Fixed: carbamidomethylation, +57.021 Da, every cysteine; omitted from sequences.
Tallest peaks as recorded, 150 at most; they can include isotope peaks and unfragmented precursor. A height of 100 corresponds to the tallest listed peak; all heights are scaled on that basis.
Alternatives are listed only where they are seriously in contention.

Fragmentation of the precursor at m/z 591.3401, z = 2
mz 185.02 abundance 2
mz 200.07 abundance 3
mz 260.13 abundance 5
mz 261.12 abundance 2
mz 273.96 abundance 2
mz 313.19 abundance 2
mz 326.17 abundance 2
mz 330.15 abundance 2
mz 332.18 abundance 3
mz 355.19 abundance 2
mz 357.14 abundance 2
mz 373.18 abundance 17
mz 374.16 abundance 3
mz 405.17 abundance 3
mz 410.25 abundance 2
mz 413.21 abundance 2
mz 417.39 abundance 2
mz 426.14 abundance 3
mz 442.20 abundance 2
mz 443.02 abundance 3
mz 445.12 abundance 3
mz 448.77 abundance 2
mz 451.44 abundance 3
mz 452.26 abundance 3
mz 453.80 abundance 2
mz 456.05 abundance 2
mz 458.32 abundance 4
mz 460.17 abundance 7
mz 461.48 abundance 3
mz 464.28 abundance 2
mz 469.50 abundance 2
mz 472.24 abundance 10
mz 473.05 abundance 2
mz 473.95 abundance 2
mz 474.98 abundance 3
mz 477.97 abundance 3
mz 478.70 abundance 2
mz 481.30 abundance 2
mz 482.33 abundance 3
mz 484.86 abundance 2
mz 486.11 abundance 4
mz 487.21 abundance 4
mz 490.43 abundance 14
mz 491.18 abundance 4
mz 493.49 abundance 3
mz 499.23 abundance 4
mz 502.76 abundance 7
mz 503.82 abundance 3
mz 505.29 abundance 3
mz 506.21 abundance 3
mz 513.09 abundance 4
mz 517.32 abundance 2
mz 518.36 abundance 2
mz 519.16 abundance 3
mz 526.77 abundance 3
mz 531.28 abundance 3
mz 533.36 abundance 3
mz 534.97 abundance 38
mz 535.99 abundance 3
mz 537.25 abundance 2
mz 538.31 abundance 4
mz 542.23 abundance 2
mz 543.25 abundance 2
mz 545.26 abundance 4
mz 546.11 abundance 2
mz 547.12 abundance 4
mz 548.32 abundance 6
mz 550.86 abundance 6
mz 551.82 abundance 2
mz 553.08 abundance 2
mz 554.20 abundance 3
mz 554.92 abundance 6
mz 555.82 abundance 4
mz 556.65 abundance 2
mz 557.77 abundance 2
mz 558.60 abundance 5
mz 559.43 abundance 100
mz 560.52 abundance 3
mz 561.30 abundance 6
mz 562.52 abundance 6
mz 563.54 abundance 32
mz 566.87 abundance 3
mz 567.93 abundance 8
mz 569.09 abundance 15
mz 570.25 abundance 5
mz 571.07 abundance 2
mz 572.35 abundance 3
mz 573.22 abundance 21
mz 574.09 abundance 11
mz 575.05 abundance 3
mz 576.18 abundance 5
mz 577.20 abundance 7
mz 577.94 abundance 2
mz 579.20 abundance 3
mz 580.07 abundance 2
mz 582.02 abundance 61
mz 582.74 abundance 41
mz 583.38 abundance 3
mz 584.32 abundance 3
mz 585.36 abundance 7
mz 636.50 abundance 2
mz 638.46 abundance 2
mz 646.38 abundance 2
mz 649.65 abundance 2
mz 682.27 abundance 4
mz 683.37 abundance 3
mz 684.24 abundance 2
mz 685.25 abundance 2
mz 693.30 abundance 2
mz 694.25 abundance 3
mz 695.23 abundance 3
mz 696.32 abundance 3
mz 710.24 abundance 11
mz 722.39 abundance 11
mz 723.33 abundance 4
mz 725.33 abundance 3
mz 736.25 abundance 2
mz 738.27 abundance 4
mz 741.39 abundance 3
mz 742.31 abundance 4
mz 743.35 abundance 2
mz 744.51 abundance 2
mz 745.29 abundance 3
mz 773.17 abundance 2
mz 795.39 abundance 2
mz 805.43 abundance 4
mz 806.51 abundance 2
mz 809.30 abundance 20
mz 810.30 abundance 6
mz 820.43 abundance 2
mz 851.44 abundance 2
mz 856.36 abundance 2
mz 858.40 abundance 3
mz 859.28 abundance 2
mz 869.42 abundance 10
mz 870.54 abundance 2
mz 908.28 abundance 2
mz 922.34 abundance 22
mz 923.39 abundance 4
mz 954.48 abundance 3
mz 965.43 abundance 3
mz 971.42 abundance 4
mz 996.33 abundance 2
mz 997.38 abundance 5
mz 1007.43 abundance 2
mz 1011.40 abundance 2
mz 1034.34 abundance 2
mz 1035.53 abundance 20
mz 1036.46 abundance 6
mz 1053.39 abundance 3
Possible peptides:
1) [Acetyl]-AAQM[Oxidation]HLVLLK [0.80]
Precursor neutral mass: 1180.666 Da
Matched peaks:
185.02	b2
260.13	y2
355.19	y3-H2O
373.18	y3
374.16	y3 iso1
460.17	b4
472.24	y4
473.05	y4 iso1
534.97	y9++
569.09	a5
582.02	precursor-H2O++
585.36	y5
710.24	b6
722.39	y6
723.33	y6 iso1
809.30	b7
810.30	b7 iso1
869.42	y7
870.54	y7 iso1
922.34	b8
923.39	b8 iso1
1035.53	b9
1036.46	b9 iso1

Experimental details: Conditions of this sample: run type: standard; material: synthetic tryptic peptide pool. Acquired on Orbitrap Fusion ETD with CID. Fragment masses are of low resolution, good to about 0.5 m/z. These are synthetic peptides, not a digest.